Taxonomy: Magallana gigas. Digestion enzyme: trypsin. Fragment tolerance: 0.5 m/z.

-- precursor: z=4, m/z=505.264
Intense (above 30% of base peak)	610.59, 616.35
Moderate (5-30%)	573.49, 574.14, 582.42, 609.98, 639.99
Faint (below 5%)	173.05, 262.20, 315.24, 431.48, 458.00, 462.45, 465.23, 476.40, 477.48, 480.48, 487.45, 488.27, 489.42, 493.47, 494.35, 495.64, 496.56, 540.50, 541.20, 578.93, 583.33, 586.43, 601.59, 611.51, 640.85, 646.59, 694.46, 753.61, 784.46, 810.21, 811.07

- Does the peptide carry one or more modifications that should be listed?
  No modifications to list.

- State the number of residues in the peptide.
  It has 17 residues.

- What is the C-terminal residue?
  R = arginine.

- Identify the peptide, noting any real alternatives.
  - TAQVLITKPDFFHEESR, 99%

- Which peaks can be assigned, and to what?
  b2 (173.05), y7^2 (476.40), y13^3 (540.50), y14^3 or y9-H2O^2 (573.49), y9^2 (582.42), y15^3 (616.35), y16^3 (639.99), y13^2 (810.21)

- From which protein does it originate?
  Delta-1-pyrroline-5-carboxylate synthase (A0A8W8IKS0), residues 192 to 208; it is shared, with other genes numbering 1.